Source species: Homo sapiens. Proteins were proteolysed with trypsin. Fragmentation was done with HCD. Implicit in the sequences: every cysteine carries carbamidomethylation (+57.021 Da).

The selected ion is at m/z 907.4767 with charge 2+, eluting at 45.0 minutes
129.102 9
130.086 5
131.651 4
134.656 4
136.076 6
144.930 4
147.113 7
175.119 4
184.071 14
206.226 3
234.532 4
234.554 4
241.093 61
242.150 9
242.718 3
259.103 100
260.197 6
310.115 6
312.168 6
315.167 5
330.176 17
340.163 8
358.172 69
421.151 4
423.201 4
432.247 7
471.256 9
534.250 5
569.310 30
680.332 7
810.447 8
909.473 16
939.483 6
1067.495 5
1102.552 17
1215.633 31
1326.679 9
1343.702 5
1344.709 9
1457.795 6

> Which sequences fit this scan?
[Carbamyl]-GTGVIQLYEIQHGDLK
Assignment confidence: near certain, 99%

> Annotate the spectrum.
- y1-H2O, 129.102
- y1-NH3, 130.086
- Y immonium, 136.076
- y1, 147.113
- b2-H2O, 184.071
- b3-H2O, 241.093
- IQ internal, 242.150
- b3, 259.103
- y2, 260.197
- HGD internal, 310.115
- a4, 330.176
- b4-H2O, 340.163
- b4, 358.172
- HGDL internal, 423.201
- y4, 432.247
- b5, 471.256
- y5, 569.310
- y6-NH3, 680.332
- y7, 810.447
- y8, 939.483
- y9, 1102.552
- y10, 1215.633
- y11-NH3, 1326.679
- y11, 1343.702

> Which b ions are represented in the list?
b3, b4 and b5.

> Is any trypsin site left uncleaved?
The peptide contains none.

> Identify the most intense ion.
The peak at m/z 259.103 comes from b3, that is, the first 3 residues (GTG), charge 1+.